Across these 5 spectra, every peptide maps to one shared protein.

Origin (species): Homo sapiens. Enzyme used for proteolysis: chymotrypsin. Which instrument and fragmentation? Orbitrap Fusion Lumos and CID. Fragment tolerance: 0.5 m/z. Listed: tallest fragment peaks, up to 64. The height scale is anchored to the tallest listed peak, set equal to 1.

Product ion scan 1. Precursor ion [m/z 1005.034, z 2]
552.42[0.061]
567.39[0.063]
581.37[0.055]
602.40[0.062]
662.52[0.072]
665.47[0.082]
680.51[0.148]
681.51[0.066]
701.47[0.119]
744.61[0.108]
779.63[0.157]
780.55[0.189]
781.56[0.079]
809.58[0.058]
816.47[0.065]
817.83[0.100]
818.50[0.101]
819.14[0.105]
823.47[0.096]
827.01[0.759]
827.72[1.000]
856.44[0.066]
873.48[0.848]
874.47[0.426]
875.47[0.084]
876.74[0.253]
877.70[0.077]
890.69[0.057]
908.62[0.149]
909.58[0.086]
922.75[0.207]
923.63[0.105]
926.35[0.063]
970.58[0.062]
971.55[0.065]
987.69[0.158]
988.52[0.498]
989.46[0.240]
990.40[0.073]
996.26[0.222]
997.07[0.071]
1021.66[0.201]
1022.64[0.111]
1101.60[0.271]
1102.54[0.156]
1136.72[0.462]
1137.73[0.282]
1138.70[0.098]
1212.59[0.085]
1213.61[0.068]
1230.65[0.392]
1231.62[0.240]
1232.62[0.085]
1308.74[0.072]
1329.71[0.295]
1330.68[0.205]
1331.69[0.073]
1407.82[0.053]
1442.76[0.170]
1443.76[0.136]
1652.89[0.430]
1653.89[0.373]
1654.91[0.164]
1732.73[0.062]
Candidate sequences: {"TGVVPILVELDGDVNGHKF": "near certain, 99%"}
Identified fragments:
ion	m/z
y5	602.40
y6 +V	701.47
y7 +D	816.47
y8 +G	873.48
y9 +D	988.52
y10 +L	1101.60
y11 +E	1230.65
y12 +V	1329.71
y12^2+	665.47
y13 +L	1442.76
y15 +PI	1652.89
y15^2+	827.01
y16^2+ +V	876.74
y17^2+ +V	926.35
b6	567.39
b7 +L	680.51
b8 +V	779.63
b9 +E	908.62
b10 +L	1021.66
b11 +D	1136.72
b13 +GD	1308.74
b14 +V	1407.82
b18^2+	922.75
y8-NH3	856.44
y9-H2O	970.58
y9-NH3	971.55
y11-H2O	1212.59
b7-H2O	662.52
b9-H2O	890.69
prec-H2O^2+	996.26
b7 M+1	681.51
y8 M+1	874.47
b9 M+1	909.58
y9 M+1	989.46
b10 M+1	1022.64
y10 M+1	1102.54
b11 M+1	1137.73
y11 M+1	1231.62
y12 M+1	1330.68
y13 M+1	1443.76
y15 M+1	1653.89

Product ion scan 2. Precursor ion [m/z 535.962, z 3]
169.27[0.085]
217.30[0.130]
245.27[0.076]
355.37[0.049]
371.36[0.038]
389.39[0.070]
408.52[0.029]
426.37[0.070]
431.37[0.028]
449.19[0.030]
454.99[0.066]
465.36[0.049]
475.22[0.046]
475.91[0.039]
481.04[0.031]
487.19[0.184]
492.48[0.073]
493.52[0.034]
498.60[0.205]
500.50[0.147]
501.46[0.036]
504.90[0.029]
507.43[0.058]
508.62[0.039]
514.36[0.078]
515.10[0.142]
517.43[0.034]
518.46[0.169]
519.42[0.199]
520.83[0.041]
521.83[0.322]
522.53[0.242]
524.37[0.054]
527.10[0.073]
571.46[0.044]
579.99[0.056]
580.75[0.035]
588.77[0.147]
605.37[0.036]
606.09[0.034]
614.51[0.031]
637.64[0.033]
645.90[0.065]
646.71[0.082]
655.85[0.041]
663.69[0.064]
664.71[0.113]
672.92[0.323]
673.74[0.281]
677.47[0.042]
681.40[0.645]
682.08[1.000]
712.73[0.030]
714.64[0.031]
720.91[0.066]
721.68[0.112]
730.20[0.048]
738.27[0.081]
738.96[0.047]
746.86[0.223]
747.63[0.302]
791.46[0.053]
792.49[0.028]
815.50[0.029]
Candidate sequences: {"IMADKQKNGIKVNF": "near certain, 99%"}
Identified fragments:
ion	m/z
y4	507.43
y6 +GI	677.47
y7 +N	791.46
y9^2+ +QK	524.37
y10^2+ +K	588.77
y11^2+ +D	645.90
y12^2+ +A	681.40
y13^2+ +M	746.86
y13^3+	498.60
b2 +IM	245.27
b7	815.50
b13^2+	720.91
y7 M+1	792.49

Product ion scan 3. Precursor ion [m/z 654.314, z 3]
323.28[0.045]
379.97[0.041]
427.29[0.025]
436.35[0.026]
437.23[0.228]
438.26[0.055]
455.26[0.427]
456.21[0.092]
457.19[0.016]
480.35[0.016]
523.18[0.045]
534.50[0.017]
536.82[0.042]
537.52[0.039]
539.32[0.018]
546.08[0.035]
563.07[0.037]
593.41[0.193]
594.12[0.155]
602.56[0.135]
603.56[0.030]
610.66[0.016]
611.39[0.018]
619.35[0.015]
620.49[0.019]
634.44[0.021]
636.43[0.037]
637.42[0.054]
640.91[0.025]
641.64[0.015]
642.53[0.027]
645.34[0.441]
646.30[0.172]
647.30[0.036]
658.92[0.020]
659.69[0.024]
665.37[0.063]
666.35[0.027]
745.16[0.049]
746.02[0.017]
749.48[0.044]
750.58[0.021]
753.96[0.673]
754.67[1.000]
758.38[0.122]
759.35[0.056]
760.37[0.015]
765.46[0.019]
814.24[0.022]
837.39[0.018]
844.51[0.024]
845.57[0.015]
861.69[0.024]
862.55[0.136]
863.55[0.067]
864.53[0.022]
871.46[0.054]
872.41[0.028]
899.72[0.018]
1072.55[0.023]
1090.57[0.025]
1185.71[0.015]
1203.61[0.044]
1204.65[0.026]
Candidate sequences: {"[-17.0265]-QQNTPIGDGPVLLPDNHY": "near certain, 99%"}
Identified fragments:
ion	m/z
y5	645.34
y5^2+	323.28
y6 +L	758.38
y7 +L	871.46
y7^2+	436.35
y10^2+ +GPV	563.07
y14^2+	753.96
y16^2+ +NT	861.69
b4	455.26
b6 +PI	665.37
b8 +GD	837.39
b11 +GPV	1090.57
b12 +L	1203.61
b12^2+	602.56
b4-H2O	437.23
b11-H2O	1072.55
b11-H2O^2+	536.82
b12-H2O^2+	593.41
b4 M+1	456.21
y5 M+1	646.30
b6 M+1	666.35
y6 M+1	759.35
y7 M+1	872.41
b12 M+1	1204.65

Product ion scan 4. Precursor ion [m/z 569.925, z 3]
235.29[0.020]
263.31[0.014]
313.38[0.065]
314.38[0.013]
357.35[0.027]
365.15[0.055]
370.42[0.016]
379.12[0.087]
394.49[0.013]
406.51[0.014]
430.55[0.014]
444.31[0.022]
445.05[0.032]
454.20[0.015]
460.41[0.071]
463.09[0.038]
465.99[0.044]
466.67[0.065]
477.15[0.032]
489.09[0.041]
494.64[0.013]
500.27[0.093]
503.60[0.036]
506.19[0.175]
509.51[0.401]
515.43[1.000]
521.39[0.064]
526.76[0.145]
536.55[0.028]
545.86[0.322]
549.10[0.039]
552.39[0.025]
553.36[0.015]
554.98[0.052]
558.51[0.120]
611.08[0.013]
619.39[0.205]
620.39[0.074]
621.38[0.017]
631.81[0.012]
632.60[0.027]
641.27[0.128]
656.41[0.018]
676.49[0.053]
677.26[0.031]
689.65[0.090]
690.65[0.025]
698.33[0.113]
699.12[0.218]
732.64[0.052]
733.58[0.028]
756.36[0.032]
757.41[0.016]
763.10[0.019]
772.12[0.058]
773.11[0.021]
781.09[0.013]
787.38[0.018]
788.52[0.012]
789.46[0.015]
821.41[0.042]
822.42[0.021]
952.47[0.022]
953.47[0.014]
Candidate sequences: {"SRYPDHMKQHDFF": "near certain, 99%"}
Identified fragments:
ion	m/z
y2 +FF	313.38
y6	821.41
y7 +M	952.47
b5	619.39
b6 +H	756.36
b7^2+ +M	444.31
b10^2+ +KQH	641.27
b11^2+ +D	698.33
b12^2+ +F	772.12
b11-H2O^2+	689.65
b6^2+ or a3	379.12
b5 M+1	620.39
b6 M+1	757.41
y6 M+1	822.42
y7 M+1	953.47

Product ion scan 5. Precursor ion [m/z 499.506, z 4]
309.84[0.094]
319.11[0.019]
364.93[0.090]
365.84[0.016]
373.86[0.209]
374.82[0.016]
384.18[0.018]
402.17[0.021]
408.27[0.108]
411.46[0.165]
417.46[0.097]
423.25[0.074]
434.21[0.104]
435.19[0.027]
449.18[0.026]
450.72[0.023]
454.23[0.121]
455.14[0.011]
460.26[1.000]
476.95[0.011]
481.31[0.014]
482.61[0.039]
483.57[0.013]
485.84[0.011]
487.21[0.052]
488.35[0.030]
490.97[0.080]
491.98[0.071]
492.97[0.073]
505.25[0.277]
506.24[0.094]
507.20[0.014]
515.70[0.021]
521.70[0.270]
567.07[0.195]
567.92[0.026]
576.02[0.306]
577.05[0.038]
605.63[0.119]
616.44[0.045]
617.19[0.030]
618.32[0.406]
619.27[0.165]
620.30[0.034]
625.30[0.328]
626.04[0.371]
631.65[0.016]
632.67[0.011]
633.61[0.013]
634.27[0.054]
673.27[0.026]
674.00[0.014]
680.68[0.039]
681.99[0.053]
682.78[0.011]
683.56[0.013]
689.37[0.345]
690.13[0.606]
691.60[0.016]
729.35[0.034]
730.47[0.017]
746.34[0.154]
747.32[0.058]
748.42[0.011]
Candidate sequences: {"KIRHNIEDGSVQLADHY": "near certain, 99%"}
Identified fragments:
ion	m/z
y3 +DHY	434.21
y4 +A	505.25
y5 +L	618.32
y5^2+	309.84
y6 +Q	746.34
y6^2+	373.86
b10^2+	576.02
b11^2+ +V	625.30
b11^3+	417.46
b12^2+ +Q	689.37
b12^3+	460.26
b14^3+ +LA	521.70
b16^3+ +DH	605.63
y6-NH3	729.35
b10-H2O^2+	567.07
y3 M+1	435.19
y4 M+1	506.24
y5 M+1	619.27
y6-NH3 M+1	730.47
y6 M+1	747.32

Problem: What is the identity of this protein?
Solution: Green fluorescent protein (GFP, P42212, Aequorea victoria).

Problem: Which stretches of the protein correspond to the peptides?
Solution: TGVVPILVELDGDVNGHKF (9-27), SRYPDHMKQHDFF (72-84), IMADKQKNGIKVNF (152-165), KIRHNIEDGSVQLADHY (166-182), QQNTPIGDGPVLLPDNHY (183-200).

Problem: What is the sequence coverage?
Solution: The protein has 238 residues and they cover 81 of them (34%).